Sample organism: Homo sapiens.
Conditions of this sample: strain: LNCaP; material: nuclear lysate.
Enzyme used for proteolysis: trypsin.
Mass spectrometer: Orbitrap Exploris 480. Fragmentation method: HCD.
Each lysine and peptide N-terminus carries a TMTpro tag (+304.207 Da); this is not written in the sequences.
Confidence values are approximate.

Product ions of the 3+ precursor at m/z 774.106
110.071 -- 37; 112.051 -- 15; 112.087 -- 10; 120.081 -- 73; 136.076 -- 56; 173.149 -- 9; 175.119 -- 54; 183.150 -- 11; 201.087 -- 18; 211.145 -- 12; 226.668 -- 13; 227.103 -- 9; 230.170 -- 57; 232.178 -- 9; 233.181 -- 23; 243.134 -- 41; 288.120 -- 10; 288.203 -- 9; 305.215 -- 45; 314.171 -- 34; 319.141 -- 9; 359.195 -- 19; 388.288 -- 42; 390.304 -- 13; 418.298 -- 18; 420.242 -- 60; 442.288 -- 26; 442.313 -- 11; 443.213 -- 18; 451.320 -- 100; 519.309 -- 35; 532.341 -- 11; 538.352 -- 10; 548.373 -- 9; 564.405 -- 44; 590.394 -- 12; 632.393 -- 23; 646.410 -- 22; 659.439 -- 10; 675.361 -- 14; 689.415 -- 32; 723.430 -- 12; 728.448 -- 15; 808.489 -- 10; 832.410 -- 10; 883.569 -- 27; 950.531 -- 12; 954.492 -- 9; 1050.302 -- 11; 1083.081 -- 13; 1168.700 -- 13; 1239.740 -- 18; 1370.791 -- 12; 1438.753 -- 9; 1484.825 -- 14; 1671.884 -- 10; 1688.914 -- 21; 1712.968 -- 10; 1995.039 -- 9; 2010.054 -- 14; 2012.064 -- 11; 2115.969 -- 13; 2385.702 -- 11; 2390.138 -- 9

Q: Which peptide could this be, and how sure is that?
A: DVIGFNMAGLDYLKR
Est. probability: 0.99

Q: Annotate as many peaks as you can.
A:
  120.081 F immonium
  420.242 b1
  136.076 Y immonium
  175.119 y1
  305.215 tag ion
  519.309 b2
  689.415 b4
  883.569 y4
  442.288 y4^2+
  632.393 b3
  1688.914 y12
  1239.740 y8
  1484.825 y10
  1168.700 y7
  1370.791 y9
  590.394 y2-NH3
  950.531 b6
  112.087 R-NH3 immonium
  1671.884 y12-NH3
  319.141 int. GFN

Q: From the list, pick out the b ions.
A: b1, b2, b3, b4 and b6.